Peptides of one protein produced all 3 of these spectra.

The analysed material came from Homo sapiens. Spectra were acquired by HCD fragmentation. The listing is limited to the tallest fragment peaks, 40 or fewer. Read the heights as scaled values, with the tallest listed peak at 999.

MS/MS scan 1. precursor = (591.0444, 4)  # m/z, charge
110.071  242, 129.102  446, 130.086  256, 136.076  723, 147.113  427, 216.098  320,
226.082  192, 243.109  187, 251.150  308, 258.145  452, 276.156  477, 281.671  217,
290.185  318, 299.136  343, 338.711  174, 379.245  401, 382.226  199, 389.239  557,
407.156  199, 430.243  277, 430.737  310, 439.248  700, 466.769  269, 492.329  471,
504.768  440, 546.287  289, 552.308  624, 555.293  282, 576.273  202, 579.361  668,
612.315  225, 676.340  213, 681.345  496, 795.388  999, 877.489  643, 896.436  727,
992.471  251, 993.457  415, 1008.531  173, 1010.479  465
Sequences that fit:
1) KLHISPSNMTNQNTNEYLEK	0.99
Fragment ions: 147.113 y1 +K, 276.156 y2 +E, 389.239 y3 +L, 552.308 y4 +Y, 681.345 y5 +E, 795.388 y6 +N, 896.436 y7 +T, 1010.479 y8 +N, 379.245 b3 +KLH, 492.329 b4 +I, 579.361 b5 +S, 290.185 b5^2, 338.711 b6^2 +P, 382.226 b7^2 +S, 877.489 b8 +N, 439.248 b8^2, 1008.531 b9 +M, 504.768 b9^2, 555.293 b10^2 +T, 612.315 b11^2 +N, 676.340 b12^2 +Q, 129.102 y1-18, 130.086 y1-17, 258.145 y2-18, 992.471 y8-18, 993.457 y8-17, 281.671 b5-17^2, 430.243 b8-18^2, 430.737 b8-17^2, 546.287 b10-18^2, 216.098 internal TN, 243.109 internal NQ, 251.150 internal LH, 299.136 internal PSN, 407.156 internal NEY, 110.071 imm. H, 136.076 imm. Y

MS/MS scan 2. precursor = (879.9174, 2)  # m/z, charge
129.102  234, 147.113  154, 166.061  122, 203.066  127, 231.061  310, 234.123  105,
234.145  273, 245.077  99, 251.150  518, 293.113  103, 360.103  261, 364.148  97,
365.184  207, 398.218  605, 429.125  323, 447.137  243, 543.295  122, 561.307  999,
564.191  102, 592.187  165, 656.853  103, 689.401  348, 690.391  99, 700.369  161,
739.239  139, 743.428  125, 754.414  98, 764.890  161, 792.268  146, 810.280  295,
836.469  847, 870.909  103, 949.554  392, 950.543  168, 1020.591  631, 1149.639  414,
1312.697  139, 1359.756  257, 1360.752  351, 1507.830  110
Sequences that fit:
1) DDESYEAIFKPVMSK	0.99
Fragment ions: 147.113 y1 +K, 234.145 y2 +S, 365.184 y3 +M, 561.307 y5 +PV, 689.401 y6 +K, 836.469 y7 +F, 949.554 y8 +I, 1020.591 y9 +A, 1149.639 y10 +E, 1312.697 y11 +Y, 656.853 y11^2, 700.369 y12^2 +S, 764.890 y13^2 +E, 231.061 b2 +DD, 360.103 b3 +E, 447.137 b4 +S, 739.239 b6 +YE, 810.280 b7 +A, 129.102 y1-18, 543.295 y5-18, 429.125 b4-18, 592.187 b5-18, 792.268 b7-18, 203.066 a2, 870.909 p-18^2, 245.077 internal DE, 293.113 internal YE, 364.148 internal YEA

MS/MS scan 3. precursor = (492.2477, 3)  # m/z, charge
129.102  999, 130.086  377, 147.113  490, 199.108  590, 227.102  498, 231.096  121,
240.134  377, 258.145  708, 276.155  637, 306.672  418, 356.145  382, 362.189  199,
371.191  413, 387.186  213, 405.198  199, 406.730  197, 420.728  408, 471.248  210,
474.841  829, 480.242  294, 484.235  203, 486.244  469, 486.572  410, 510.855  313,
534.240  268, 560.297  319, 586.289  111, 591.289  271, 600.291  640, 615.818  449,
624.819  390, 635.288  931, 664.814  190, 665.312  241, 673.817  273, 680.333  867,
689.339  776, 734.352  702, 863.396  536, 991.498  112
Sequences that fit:
1) PEEKKEVTEEEK	0.99
Fragment ions: 147.113 y1 +K, 276.155 y2 +E, 405.198 y3 +E, 534.240 y4 +E, 635.288 y5 +T, 734.352 y6 +V, 863.396 y7 +E, 991.498 y8 +K, 560.297 y9^2 +K, 624.819 y10^2 +E, 689.339 y11^2 +E, 227.102 b2 +PE, 356.145 b3 +E, 484.235 b4 +K, 306.672 b5^2 +K, 371.191 b6^2 +E, 420.728 b7^2 +V, 471.248 b8^2 +T, 600.291 b10^2 +EE, 664.814 b11^2 +E, 129.102 y1-18, 130.086 y1-17, 258.145 y2-18, 387.186 y3-18, 615.818 y10-18^2, 680.333 y11-18^2, 362.189 b6-18^2, 591.289 b10-18^2, 199.108 a2, 486.244 p-18^3, 486.572 p-17^3, 231.096 internal TE, 665.312 b11^2 iso1

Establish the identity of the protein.
Histone deacetylase 1 (HDAC1, Q13547).

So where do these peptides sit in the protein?
DDESYEAIFKPVMSK (233-247), KLHISPSNMTNQNTNEYLEK (342-361), PEEKKEVTEEEK (453-464).

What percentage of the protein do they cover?
47 of 482 residues (10%).